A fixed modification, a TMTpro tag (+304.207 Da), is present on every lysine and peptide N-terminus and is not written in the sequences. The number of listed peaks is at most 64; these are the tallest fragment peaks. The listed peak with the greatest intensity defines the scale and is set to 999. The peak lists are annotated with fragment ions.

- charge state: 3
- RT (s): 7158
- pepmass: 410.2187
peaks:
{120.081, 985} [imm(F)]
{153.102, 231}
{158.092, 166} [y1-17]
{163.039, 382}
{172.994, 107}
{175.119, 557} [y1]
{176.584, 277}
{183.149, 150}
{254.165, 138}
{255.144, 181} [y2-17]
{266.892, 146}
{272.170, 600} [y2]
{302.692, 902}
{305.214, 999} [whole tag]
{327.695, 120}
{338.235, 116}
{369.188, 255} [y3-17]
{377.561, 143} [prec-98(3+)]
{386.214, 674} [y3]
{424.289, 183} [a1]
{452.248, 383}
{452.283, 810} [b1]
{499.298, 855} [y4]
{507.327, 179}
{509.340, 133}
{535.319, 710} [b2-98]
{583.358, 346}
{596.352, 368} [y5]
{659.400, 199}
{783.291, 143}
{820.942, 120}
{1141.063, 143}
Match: FT(+79.97)PLNPR - high, 99%
Mods: phosphorylation on T2
Elemental formula: C47[13C]7H87N12[15N]2O16P
Calculated monoisotopic mass: 1227.6338 Da
Explained intensity: 64%
Backbone bonds with an ion: 6 of 6
Protein's organism: Homo sapiens
Precursor neutral mass: 1227.634 Da

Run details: In terms of species, the sample is from Homo sapiens. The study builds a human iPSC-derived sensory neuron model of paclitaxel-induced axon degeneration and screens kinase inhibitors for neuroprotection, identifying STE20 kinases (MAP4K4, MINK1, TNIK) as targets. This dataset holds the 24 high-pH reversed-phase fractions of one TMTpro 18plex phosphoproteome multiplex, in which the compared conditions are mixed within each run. Conditions of this sample: run type: fraction series; extract: Fe-NTA phosphopeptide enrichment; fraction: 1. The proteins were cleaved with trypsin. Instrument = Orbitrap Ascend; fragmentation = HCD.